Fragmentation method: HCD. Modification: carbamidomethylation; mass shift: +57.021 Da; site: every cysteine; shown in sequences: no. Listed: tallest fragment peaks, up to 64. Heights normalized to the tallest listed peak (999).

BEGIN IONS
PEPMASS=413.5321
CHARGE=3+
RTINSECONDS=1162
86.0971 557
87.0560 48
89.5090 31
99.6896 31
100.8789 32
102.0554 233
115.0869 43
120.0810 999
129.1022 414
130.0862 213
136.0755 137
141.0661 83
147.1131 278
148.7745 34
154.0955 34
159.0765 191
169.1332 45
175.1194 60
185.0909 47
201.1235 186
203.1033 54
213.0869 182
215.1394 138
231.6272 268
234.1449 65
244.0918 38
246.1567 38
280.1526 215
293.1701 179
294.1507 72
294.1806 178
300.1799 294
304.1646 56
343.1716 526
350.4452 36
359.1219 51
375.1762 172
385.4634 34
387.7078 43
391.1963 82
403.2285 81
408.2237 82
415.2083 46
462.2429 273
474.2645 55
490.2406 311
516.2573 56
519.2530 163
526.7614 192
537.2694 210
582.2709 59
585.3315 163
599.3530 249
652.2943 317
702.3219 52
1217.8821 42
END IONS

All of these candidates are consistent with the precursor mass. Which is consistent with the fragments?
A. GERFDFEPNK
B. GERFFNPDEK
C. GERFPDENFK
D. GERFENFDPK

GERFPDENFK (C).

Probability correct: 0.99
Matched peaks: 147.1131 -> y1 +K; 294.1806 -> y2 +F; 408.2237 -> y3 +N; 537.2694 -> y4 +E; 652.2943 -> y5 +D; 375.1762 -> y6 2+ +P; 526.7614 -> y8 2+ +RF; 343.1716 -> b3 +GER; 490.2406 -> b4 +F; 294.1507 -> b5 2+ +P; 702.3219 -> b6 +D; 129.1022 -> y1-H2O; 130.0862 -> y1-NH3; 391.1963 -> y3-NH3; 519.2530 -> y4-H2O; 159.0765 -> a2; 462.2429 -> a4; 185.0909 -> internal PD-CO; 213.0869 -> internal PD; 244.0918 -> internal EN; 359.1219 -> internal DEN; 516.2573 -> internal RFPD; 87.0560 -> N immonium; 102.0554 -> E immonium; 120.0810 -> F immonium